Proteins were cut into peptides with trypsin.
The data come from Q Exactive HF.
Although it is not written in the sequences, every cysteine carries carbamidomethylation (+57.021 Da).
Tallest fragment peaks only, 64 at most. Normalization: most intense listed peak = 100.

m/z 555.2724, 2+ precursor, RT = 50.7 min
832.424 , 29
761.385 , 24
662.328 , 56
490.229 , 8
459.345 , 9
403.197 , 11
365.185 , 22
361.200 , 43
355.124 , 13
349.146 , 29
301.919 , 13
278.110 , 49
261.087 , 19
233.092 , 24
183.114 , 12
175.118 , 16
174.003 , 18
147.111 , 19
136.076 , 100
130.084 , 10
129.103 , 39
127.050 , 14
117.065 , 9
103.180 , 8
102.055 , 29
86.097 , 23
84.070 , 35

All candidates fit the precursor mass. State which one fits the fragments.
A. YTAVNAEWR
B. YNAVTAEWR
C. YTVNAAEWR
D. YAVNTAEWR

Option B: YNAVTAEWR.

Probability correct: 99%
Labelled peaks: 102.055 immonium E, 136.076 immonium Y, 175.118 y1, 261.087 b2-NH3, 278.110 b2, 349.146 b3, 361.200 y2, 490.229 y3, 662.328 y5, 761.385 y6, 832.424 y7